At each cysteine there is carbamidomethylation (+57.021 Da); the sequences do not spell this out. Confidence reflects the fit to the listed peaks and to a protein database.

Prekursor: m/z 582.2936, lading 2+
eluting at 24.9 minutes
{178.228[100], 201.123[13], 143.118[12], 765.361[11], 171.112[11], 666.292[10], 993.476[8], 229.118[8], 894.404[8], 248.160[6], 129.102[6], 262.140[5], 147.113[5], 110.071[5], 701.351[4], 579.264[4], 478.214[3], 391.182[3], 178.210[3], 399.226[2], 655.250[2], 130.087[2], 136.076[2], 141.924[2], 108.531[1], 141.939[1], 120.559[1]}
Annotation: 143.118 [a2]; 765.361 [y7]; 171.112 [b2]; 666.292 [y6]; 993.476 [y9]; 894.404 [y8]; 129.102 [y1-H2O]; 262.140 [y2]; 147.113 [y1]; 579.264 [y5]; 478.214 [y4]; 391.182 [y3]; 399.226 [b4]; 130.087 [y1-NH3]
Best match: AVVEVSTSEDK
Est. probability: 99%
Lower-ranked matches: none
Modified residues: none
Formula: C48H82N12O21
Calculated mass: 1162.5717 Da
Precursor mass error: +0.8 ppm
Cleavages seen: 9 of 10
Observed mass: 1162.573 Da

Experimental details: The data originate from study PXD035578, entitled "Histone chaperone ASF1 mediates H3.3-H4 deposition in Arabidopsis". Taxon: Arabidopsis thaliana. Conditions of this sample: strain: Col-0; method: IP-MS, 140 min gradient, Orbitrap. Enzymatic digestion was performed using trypsin. Fragmentation method: HCD.